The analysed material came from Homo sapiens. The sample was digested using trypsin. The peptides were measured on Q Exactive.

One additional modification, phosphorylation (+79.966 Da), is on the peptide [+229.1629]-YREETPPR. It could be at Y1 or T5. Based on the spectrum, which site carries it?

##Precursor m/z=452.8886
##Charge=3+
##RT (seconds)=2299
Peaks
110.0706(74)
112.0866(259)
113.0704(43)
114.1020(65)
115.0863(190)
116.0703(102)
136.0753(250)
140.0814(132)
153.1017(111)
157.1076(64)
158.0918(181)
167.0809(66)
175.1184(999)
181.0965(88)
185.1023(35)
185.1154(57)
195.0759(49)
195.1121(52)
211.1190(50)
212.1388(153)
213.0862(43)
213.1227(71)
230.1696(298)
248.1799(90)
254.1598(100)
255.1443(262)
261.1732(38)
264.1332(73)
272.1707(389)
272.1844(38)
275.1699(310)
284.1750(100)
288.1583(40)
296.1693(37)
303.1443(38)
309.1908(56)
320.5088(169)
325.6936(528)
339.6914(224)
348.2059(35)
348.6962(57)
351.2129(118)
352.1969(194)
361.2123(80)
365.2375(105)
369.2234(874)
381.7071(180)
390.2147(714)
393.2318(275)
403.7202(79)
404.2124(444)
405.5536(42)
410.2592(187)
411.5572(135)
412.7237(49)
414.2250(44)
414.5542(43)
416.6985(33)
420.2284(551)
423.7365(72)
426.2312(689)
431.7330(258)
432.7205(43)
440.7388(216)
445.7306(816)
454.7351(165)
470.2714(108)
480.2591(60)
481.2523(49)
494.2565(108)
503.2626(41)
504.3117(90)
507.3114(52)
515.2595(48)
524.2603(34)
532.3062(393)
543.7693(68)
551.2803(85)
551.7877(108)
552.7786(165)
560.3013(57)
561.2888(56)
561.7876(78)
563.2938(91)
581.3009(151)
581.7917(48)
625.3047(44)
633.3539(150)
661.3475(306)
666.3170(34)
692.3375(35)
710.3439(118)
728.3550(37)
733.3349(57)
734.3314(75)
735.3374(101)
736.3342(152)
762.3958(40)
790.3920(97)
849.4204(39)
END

b2^2+ at 275.1699, b1 at 393.2318 and b4^2+ at 404.2124 will fit T5 but will not fit Y1. The peptide is [+229.1629]-YREET[+79.9663]PPR; the site is T5.

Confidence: 99%
Labelled peaks:
175.1184  y1
272.1707  y2
369.2234  y3
185.1154  y3^2+
393.2318  b1
275.1699  b2^2+
339.6914  b3^2+
404.2124  b4^2+
157.1076  y1-H2O
158.0918  y1-NH3
254.1598  y2-H2O
255.1443  y2-NH3
351.2129  y3-H2O
352.1969  y3-NH3
581.3009  y5-H3PO4
710.3439  y6-H3PO4
532.3062  b2-NH3
661.3475  b3-NH3
790.3920  b4-NH3
445.7306  b5-H3PO4^2+
494.2565  b6-H3PO4^2+
365.2375  a1
420.2284  p-H3PO4^3+
195.1121  PP internal
112.0866  imm. R-NH3
136.0753  imm. Y
230.1696  whole tag